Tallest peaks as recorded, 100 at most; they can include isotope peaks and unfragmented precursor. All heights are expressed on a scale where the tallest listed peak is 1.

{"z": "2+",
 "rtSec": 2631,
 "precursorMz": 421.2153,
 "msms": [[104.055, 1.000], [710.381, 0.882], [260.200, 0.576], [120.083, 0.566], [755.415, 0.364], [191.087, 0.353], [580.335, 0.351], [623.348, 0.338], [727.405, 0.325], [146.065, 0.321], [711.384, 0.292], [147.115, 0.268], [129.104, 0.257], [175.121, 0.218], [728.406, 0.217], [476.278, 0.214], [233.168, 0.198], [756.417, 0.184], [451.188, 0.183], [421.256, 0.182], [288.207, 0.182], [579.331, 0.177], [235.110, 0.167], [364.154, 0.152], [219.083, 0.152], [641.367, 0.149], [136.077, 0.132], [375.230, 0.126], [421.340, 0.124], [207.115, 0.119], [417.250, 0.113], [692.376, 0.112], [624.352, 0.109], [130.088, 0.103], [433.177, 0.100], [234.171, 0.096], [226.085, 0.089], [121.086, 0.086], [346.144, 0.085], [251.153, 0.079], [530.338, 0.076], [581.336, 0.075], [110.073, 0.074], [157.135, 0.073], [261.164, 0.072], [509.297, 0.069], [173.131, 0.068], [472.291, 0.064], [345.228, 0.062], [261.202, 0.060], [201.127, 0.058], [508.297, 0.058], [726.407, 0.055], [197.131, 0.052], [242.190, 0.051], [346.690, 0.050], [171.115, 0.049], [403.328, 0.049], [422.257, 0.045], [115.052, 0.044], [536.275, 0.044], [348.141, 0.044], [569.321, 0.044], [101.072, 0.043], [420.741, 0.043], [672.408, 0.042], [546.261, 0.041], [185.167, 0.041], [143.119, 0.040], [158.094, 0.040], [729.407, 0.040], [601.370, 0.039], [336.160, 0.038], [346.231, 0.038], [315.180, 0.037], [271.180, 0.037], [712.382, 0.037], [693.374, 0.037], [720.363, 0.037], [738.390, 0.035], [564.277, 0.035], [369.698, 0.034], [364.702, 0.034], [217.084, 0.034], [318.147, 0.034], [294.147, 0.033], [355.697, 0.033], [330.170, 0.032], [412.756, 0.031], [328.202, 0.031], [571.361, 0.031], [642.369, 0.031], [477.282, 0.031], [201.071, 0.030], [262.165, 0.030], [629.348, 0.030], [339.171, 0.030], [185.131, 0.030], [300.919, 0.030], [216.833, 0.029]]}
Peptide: MSFTDLK, 99%
Mods: none
Calculated mass: 840.4051 Da
Intensity explained: 54%
Backbone bonds with an ion: 6 of 6
Stretches of unproven order: none
Marked peaks: 104.055 [immonium M], 120.083 [immonium F], 121.086 [immonium F iso1], 129.104 [y1-H2O], 130.088 [y1-NH3], 147.115 [y1], 191.087 [a2], 201.071 [b2-H2O], 207.115 [SF-CO internal], 217.084 [TD internal], 219.083 [b2], 235.110 [SF internal], 242.190 [y2-H2O], 260.200 [y2], 261.202 [y2 iso1], 318.147 [SFT-H2O internal], 330.170 [TDL internal], 336.160 [SFT internal], 346.144 [FTD-H2O internal], 346.690 [y6-H2O++], 348.141 [b3-H2O], 355.697 [y6++], 364.154 [FTD internal], 375.230 [y3], 451.188 [SFTD internal], 476.278 [y4], 477.282 [y4 iso1], 623.348 [y5], 624.352 [y5 iso1], 692.376 [y6-H2O], 693.374 [y6-H2O iso1], 710.381 [y6], 711.384 [y6 iso1], 712.382 [y6 iso2]
Likely interfering peptide: IFAYGIR/2 at m/z 420.25, with 175.121 [y1], 261.164 [b2], 288.207 [y2], 345.228 [y3], 508.297 [y4], 579.331 [y5], 726.407 [y6]

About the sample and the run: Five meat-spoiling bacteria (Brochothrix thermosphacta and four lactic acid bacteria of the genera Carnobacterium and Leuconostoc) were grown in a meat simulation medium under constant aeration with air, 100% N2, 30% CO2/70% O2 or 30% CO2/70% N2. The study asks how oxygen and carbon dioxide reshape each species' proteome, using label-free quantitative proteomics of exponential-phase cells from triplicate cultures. The digest was prepared with trypsin. The mass spectrometer used was Q Exactive HF-X, with HCD as the fragmentation method.